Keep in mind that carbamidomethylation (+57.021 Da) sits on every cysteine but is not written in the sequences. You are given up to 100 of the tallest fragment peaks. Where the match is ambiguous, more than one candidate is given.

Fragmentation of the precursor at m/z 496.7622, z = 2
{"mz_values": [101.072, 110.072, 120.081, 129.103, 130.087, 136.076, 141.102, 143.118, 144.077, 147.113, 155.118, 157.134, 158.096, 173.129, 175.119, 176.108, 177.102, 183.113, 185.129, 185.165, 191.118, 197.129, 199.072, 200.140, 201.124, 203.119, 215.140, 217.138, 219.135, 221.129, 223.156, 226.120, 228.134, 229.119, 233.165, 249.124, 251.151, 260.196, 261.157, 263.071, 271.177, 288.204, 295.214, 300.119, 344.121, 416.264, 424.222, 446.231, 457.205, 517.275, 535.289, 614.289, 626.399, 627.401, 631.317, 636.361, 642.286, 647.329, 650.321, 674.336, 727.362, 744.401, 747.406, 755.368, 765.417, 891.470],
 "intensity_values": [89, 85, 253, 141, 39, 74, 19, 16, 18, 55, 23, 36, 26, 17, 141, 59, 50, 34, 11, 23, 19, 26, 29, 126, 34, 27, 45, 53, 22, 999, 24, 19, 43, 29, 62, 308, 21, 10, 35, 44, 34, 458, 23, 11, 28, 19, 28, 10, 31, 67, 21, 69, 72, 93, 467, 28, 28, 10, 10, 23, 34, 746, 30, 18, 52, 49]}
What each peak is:
175.119: y1 +R
288.204: y2 +I
517.275: y4 +ND
631.317: y5 +N
744.401: y6 +I
891.470: y7 +F
249.124: b2 +TF
271.177: y2-NH3
614.289: y5-NH3
221.129: a2
200.140: IN-CO internal
201.124: DI-CO internal
228.134: IN internal
229.119: DI internal
344.121: NND internal
457.205: INND internal
120.081: imm. F
Peptide matches:
1) TFINNDIR (almost certain)
Mods: none | Chemical formula: C43H69N13O14 | Calculated monoisotopic mass: 991.5087 Da | Precursor mass error: +1.2 ppm | Bonds covered: 6 of 7 | Organism: Plasmodium falciparum | Neutral mass: 991.510 Da | Order not shown by the fragments: N5-D6

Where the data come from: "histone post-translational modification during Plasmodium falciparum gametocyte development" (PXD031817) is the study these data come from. Biological source: Plasmodium falciparum 3D7. Sample conditions: strain: 3D7; material: gametocytes; extract: acid-extracted histones, in-gel digest. Peptides were generated by digestion with trypsin. Measured on Q Exactive Plus.